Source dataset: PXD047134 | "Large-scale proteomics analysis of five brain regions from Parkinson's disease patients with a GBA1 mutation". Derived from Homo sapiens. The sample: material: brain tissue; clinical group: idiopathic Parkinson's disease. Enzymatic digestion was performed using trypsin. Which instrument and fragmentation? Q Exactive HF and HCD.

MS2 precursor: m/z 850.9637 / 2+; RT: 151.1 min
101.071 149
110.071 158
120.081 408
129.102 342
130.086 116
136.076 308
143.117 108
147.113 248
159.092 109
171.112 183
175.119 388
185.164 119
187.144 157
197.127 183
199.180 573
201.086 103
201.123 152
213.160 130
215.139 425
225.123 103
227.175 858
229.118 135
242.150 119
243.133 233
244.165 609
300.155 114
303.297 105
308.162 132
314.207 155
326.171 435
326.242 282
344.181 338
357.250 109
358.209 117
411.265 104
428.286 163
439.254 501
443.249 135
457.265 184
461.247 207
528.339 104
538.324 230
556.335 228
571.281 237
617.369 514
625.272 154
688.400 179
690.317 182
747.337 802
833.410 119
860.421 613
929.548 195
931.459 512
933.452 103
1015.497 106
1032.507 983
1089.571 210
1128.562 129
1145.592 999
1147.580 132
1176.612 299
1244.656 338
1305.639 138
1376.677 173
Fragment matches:
m/z 143.117: int. IG-CO
m/z 171.112: int. IG
m/z 175.119: y1
m/z 185.164: int. LV-CO
m/z 213.160: int. LV
m/z 215.139: a2
m/z 225.123: b2-H2O
m/z 242.150: int. AIG
m/z 243.133: b2
m/z 314.207: int. TLV
m/z 326.171: b3-H2O
m/z 326.242: int. LVL
m/z 344.181: b3
m/z 439.254: b4-H2O
m/z 457.265: b4
m/z 461.247: y4
m/z 528.339: a5
m/z 538.324: b5-H2O
m/z 556.335: b5
m/z 690.317: y6
m/z 747.337: y7
m/z 860.421: y8
m/z 931.459: y9
m/z 1032.507: y10
m/z 1128.562: y11-NH3
m/z 1145.592: y11
m/z 1244.656: y12
Top candidate: ELTLVLTAIGNDTANR - 0.99
Mods: none; Theoretical neutral mass: 1699.9105 Da; Precursor mass error: +1.4 ppm; Explained intensity: 53%; Backbone bonds with an ion: 11 of 15; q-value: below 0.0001; Organism: Homo sapiens; Observed mass: 1699.913 Da; Residues the ladder does not order: E1-L2, N11-D12, T13-N15